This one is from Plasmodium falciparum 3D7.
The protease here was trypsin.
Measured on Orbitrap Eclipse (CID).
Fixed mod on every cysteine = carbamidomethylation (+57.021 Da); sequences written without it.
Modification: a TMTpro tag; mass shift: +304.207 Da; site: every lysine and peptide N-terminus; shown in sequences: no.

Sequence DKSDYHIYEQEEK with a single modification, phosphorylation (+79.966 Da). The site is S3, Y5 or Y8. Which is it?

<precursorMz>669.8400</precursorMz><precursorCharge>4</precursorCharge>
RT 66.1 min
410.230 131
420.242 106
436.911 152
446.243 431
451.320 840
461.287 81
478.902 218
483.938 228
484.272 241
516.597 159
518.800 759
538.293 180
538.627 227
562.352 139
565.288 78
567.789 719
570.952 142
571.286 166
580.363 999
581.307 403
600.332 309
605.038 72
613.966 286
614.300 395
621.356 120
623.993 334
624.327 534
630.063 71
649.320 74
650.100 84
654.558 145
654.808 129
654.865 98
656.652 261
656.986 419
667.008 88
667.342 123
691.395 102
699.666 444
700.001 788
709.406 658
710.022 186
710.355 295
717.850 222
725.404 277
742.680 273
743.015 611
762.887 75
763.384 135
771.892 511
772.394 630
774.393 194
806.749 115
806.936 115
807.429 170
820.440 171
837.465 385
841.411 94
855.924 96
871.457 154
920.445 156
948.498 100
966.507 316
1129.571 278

The site is S3, and the peptide is written DKS[Phospho]DYHIYEQEEK. The observation of b4^2 at 567.789 and y9^2 at 771.892 is consistent with S3 and inconsistent with Y5. For b4^2 at 567.789, y9^2 at 771.892 and y6 at 1129.571, S3 gives a match and placement on Y8 gives none.

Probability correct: 99%
Matched peaks: 451.320 -> y1, 580.363 -> y2, 709.406 -> y3, 837.465 -> y4, 966.507 -> y5, 1129.571 -> y6, 565.288 -> y6^2, 771.892 -> y9^2, 420.242 -> b1, 567.789 -> b4^2, 649.320 -> b5^2, 717.850 -> b6^2, 478.902 -> b6^3, 774.393 -> b7^2, 516.597 -> b7^3, 855.924 -> b8^2, 570.952 -> b8^3, 920.445 -> b9^2, 613.966 -> b9^3, 656.652 -> b10^3, 699.666 -> b11^3, 742.680 -> b12^3, 562.352 -> y2-H2O, 691.395 -> y3-H2O, 820.440 -> y4-NH3, 410.230 -> y4-H2O^2, 948.498 -> y5-H2O, 762.887 -> y9-H2O^2, 763.384 -> y9-NH3^2, 461.287 -> b3-H3PO4^2, 518.800 -> b4-H3PO4^2, 600.332 -> b5-H3PO4^2, 725.404 -> b7-H3PO4^2, 806.936 -> b8-H3PO4^2, 871.457 -> b9-H3PO4^2, 571.286 -> b8^3 13C, 614.300 -> b9^3 13C, 656.986 -> b10^3 13C, 700.001 -> b11^3 13C, 743.015 -> b12^3 13C, 772.394 -> y9^2 13C